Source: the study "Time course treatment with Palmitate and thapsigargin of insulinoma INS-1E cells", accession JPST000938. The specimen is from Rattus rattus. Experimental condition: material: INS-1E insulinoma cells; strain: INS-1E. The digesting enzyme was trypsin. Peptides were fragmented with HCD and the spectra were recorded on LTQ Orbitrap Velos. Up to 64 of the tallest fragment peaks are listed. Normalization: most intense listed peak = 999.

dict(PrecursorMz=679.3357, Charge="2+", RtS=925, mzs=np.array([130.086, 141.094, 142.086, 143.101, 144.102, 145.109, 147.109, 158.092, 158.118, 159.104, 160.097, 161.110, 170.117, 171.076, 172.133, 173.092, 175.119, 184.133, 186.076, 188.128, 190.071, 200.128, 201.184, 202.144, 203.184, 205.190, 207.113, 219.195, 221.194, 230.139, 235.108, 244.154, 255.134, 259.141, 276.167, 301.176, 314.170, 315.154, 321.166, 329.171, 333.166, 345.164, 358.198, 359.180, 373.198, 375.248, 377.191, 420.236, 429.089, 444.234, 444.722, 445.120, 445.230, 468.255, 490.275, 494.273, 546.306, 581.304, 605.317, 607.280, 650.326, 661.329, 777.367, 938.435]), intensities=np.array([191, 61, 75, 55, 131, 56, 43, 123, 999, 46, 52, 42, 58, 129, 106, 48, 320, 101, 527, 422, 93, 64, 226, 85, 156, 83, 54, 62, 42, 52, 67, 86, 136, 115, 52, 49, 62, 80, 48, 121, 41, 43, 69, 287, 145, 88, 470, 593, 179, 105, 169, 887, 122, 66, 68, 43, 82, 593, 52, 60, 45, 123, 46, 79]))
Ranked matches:
  [+304.2054]-DANGN[+0.9840]SFATR [0.95]
Bond coverage: 6 of 9 | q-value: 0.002 | Precursor neutral mass: 1356.657 Da | Residues the ladder does not order: A2-N3, G4-N5, F7-A8
Fragment annotation: 158.09: y1-NH3; 175.12: y1; 259.14: y2-NH3; 276.17: y2; 420.24: b1; 494.27: y4; 581.30: y5; 605.32: b3; 777.37: b5; 938.44: y9